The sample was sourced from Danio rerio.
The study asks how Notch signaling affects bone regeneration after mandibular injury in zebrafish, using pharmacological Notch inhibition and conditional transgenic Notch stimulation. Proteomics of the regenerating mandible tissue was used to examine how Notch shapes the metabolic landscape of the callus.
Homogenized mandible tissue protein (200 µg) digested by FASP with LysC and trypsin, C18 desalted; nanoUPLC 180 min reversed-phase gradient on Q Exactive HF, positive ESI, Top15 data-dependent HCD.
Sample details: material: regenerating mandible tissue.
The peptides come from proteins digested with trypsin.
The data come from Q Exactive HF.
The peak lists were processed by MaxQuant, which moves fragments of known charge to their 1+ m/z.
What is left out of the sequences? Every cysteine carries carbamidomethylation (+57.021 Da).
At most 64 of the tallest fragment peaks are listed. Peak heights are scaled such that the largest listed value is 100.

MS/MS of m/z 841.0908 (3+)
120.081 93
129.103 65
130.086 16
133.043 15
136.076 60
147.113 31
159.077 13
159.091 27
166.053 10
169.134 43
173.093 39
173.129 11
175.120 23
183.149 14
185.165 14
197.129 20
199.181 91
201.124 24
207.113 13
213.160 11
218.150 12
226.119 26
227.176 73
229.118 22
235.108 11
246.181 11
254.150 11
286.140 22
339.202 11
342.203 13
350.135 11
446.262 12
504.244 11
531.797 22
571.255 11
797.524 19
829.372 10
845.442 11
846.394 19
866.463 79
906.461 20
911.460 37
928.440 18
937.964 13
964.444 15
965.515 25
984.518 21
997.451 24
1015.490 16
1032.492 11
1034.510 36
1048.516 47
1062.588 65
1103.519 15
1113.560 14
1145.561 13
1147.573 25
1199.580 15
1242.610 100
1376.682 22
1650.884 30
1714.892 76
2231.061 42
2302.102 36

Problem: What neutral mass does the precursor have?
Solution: That works out to 2520.251 Da: (m/z − 1.00728) × 3.

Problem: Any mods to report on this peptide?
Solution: Yes. Mods: oxidation on M19.

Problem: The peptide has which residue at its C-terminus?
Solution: Residue: lysine (K).

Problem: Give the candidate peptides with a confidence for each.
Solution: LLASFDCPQLTQVHGFTNM(+15.99)VVK, probability 99%

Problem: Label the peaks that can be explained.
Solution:
mz,ion
147.113,y1 +K
246.181,y2 +V
173.129,y3^2+ +V
911.460,y8
1048.516,y9 +H
1147.573,y10 +V
1376.682,y12 +TQ
1714.892,y15 +PQL
937.964,y16^2+ +C
227.176,b2 +LL
1032.492,b9
1145.561,b10 +L
1015.490,b18^2+
129.103,y1-H2O
130.086,y1-NH3
984.518,y9-CH4SO
1650.884,y15-CH4SO
1103.519,y19-H2O^2+
199.181,a2
339.202,internal PQL
350.135,internal SFD
120.081,imm(F)
133.043,imm(C(cam))

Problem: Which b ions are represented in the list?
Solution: b2, b9, b10 and b18.

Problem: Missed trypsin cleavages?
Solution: No, none.

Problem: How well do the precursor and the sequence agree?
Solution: Error in ppm: 0.0 (calculated m/z 841.0908).

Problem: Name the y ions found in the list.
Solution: y1, y2, y3, y8, y9, y10, y12, y15 and y16.